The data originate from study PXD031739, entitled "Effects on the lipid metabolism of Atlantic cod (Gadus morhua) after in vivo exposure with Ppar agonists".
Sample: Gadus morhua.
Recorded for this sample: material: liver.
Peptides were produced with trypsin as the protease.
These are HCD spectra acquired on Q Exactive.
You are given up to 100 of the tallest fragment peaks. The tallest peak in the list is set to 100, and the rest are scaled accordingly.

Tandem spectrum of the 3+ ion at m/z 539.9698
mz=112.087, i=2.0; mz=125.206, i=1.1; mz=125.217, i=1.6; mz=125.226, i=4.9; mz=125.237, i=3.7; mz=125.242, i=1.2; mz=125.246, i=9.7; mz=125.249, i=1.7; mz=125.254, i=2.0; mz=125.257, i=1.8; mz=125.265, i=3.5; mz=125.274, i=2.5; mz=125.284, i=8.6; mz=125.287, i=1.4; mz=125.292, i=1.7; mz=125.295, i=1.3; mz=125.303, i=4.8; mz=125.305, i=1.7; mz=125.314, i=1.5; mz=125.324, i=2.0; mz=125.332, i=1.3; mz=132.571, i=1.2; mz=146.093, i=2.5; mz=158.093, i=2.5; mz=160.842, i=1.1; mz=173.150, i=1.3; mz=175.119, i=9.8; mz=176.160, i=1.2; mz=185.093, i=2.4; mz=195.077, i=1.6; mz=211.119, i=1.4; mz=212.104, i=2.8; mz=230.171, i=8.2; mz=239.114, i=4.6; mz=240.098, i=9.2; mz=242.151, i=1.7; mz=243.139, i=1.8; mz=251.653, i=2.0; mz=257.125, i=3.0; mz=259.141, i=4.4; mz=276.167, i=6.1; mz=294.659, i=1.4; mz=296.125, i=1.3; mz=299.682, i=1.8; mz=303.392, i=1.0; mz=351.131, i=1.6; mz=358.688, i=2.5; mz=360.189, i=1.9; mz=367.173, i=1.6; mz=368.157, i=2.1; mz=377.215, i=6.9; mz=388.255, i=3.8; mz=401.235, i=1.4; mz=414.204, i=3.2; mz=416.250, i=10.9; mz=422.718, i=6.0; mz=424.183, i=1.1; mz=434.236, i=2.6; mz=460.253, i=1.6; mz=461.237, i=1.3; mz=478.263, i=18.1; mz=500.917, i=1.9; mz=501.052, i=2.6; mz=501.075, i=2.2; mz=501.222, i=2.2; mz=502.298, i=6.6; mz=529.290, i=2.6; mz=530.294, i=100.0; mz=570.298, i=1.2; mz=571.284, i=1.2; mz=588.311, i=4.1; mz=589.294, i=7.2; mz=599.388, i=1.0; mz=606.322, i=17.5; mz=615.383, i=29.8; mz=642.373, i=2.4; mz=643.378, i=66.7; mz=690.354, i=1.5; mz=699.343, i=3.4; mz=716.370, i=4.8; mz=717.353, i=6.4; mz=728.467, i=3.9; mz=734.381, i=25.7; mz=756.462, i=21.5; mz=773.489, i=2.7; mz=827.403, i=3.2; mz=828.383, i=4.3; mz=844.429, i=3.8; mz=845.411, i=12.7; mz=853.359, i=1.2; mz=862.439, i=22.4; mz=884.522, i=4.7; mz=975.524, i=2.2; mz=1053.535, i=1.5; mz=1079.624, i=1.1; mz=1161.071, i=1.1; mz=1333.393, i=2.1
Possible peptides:
1) (+229.16)-WNLLQQQTTTR | confident
Modifications: a TMT 6/10/11-plex tag on the N-terminus | Precursor mass error: +2.4 ppm | Intensity explained: 74% | Bond coverage: 10 of 10 | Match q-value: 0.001 | Neutral mass: 1616.888 Da | Order not shown by the fragments: none
Fragment assignments: 112.09 R-NH3 immonium, 158.09 y1-NH3, 175.12 y1, 230.17 cleaved tag, 242.15 internal LQ, 257.13 internal QQ, 259.14 y2-NH3, 276.17 y2, 294.66 y5-H2O^2, 358.69 y6-H2O^2, 360.19 y3-NH3, 377.22 y3, 388.26 a1, 416.25 b1, 422.72 y7-H2O^2, 460.25 y4-H2O, 461.24 y4-NH3, 478.26 y4, 502.30 a2, 530.29 b2, 588.31 y5-H2O, 589.29 y5-NH3, 606.32 y5, 615.38 a3, 643.38 b3, 716.37 y6-H2O, 717.35 y6-NH3, 728.47 a4, 734.38 y6, 756.46 b4, 844.43 y7-H2O, 845.41 y7-NH3, 862.44 y7, 884.52 b5, 975.52 y8